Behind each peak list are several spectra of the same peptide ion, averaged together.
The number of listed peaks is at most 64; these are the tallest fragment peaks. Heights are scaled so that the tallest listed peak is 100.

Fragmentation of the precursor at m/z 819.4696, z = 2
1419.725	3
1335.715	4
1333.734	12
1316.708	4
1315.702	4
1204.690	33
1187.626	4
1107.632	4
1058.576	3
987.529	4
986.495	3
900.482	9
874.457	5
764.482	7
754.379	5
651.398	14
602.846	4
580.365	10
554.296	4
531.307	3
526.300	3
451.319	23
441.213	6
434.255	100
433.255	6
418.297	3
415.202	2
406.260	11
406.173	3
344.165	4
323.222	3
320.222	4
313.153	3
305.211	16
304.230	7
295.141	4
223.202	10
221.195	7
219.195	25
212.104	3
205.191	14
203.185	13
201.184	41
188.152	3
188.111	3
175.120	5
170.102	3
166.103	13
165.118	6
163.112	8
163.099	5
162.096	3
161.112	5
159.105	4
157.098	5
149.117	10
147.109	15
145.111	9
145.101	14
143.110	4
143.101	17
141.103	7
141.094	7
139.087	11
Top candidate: [+304.2054]-EPGGTQLAEK[+304.2054]
Confidence in the match: 0.99
PTMs: an iTRAQ 8-plex tag on the N-terminus and an iTRAQ 8-plex tag on K10
Matched intensity: 41%
Source protein: Thymidylate kinase (tmk, P0A720)
Location: 40-49
Order taken from the database: G3-Q6
Peaks accounted for: [(451.319, "y1"), (580.365, "y2"), (651.398, "y3"), (764.482, "y4"), (1107.632, "y8"), (1204.690, "y9"), (602.846, "y9^2+"), (434.255, "b1"), (531.307, "b2"), (874.457, "b6"), (1058.576, "b8"), (1187.626, "b9"), (406.260, "a1"), (212.104, "internal PGG"), (313.153, "internal PGGT"), (441.213, "internal PGGTQ"), (554.296, "internal PGGTQL"), (305.211, "cleaved tag")]

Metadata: Derived from Escherichia coli. Fragmentation was done with HCD.